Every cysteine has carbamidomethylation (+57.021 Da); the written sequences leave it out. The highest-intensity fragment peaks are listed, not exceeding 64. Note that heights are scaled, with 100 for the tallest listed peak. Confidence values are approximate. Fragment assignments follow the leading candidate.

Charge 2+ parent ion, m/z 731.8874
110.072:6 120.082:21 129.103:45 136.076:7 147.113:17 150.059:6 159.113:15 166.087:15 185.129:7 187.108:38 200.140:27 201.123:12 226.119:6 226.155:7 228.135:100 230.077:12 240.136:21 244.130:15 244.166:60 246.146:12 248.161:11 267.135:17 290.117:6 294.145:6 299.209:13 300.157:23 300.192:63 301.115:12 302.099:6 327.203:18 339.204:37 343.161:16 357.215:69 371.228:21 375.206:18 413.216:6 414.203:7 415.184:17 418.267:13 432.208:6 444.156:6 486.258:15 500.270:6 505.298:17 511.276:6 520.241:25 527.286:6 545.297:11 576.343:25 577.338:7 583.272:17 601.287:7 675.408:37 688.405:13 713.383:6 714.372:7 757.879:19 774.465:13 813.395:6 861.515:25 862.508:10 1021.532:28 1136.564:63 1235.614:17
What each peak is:
147.113  y1 +K
248.161  y2 +T
418.267  y4 +GI
505.298  y5 +S
576.343  y6 +A
675.408  y7 +V
774.465  y8 +V
861.515  y9 +S
1021.532  y10 +C
511.276  y10++
1136.564  y11 +D
1235.614  y12 +V
228.135  b3 +GGI
327.203  b4 +V
129.103  y1-H2O
200.140  a3
299.209  a4
357.215  int SVVA
Best candidate: GGIVDCSVVASGITK, probability 99%
Mods: only the fixed ones; Formula: C61H107N17O22S; Precursor mass error: +7.2 ppm; Share of listed intensity explained: 45%; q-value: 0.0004; Protein: Succinate--CoA ligase [GDP-forming] subunit beta, mitochondrial (NEMVEDRAFT_v1g163681, A7RX31); Position in protein: 368-382; Taxon: Nematostella vectensis; Cleavage: one end was not made by the enzyme; Order taken from the database: G1-I3, G12-I13

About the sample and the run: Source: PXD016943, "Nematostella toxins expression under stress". The biological material was derived from Nematostella vectensis. The sample: material: whole polyps (3 females pooled); strain: North Carolina population; treatment: control (20 °C, normal conditions). Proteolytic enzyme: trypsin. Instrument: Q Exactive; fragmentation: HCD.